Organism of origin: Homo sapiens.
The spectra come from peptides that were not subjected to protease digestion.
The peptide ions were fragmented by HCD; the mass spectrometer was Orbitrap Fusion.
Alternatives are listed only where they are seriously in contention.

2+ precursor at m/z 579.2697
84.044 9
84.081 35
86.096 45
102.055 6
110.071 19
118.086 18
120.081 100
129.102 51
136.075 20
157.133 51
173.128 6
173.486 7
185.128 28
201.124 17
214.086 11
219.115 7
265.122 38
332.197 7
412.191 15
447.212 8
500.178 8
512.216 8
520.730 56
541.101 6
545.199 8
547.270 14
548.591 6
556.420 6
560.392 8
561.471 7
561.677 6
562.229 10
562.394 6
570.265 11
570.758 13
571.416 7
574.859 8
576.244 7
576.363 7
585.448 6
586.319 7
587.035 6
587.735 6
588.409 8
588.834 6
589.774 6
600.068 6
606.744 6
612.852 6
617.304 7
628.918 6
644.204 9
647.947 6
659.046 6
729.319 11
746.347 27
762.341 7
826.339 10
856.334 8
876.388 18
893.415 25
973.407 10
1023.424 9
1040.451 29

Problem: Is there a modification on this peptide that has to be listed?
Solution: Yes. To report: oxidation on M9.

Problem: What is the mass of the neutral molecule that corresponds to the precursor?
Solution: Subtract 1.00728 from the m/z and multiply the result by 2: 1156.525 Da.

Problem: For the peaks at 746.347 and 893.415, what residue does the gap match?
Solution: The gap comes to 147.068. The residue that fits is phenylalanine (F), residue mass 147.068.

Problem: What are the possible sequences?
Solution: ALFGNNEFM[+15.9949]V
Confidence: confident, 99%

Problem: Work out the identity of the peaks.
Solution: immonium E-H2O (84.044) | immonium L/I (86.096) | immonium E (102.055) | y1 (118.086) | immonium F (120.081) | a2 (157.133) | b2 (185.128) | y2-CH4SO (201.124) | y2 (265.122) | b3 (332.197) | y3 (412.191) | prec-CH4SO^2+ (547.270) | prec-H2O^2+ (570.265) | prec-NH3^2+ (570.758) | b6 (617.304) | b7-NH3 (729.319) | b7 (746.347) | y7-CH4SO (762.341) | y7 (826.339) | b8-NH3 (876.388) | b8 (893.415) | y8 (973.407) | b9-NH3 (1023.424) | b9 (1040.451)